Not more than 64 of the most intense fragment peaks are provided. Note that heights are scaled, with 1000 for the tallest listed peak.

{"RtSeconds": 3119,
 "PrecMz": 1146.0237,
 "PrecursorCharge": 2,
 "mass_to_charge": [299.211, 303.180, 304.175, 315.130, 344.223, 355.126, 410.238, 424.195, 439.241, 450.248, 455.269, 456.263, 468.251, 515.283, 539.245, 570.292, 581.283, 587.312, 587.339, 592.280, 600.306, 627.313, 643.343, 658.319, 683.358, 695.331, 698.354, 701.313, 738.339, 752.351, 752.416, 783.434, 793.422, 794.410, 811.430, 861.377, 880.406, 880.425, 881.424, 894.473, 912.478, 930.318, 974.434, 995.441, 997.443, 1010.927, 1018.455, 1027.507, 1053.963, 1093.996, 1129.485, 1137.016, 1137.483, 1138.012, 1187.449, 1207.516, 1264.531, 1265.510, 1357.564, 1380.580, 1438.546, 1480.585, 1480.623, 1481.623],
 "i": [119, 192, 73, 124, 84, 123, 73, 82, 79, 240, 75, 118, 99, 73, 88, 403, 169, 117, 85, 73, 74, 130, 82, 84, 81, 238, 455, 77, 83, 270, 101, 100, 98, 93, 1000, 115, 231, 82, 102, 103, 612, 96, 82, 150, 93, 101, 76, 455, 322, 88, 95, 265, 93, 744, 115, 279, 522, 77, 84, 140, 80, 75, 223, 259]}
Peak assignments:
303.18 → y2
315.13 → AQD internal
450.25 → y3
455.27 → b5
570.29 → b6
581.28 → y4
695.33 → y5
698.35 → b7
752.35 → y6
783.43 → a8
793.42 → b8-18
794.41 → b8-17
811.43 → b8
861.38 → y15^2+
880.41 → y7
894.47 → b9-18
912.48 → b9
995.44 → y8
1018.46 → y18^2+
1027.51 → b10
1053.96 → y19^2+
1137.02 → parent-18^2+
1207.52 → y10
1264.53 → y11
1480.62 → y13
1481.62 → y13 iso1
Candidates:
  AIAAQDQITDGPDDQGNMFQR (99%)
Molecular formula: C94H147N29O36S
Monoisotopic mass: 2290.0284 Da
Bond coverage: 16 of 20
Order not shown by the fragments: A1-I2, A4-Q5, P12-D13, Q20-R21

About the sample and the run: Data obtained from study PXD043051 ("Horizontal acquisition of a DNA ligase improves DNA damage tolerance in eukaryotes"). Sample: Adineta vaga. The sample: material: whole animal soluble protein extract. Digested with trypsin. Acquired on timsTOF Pro.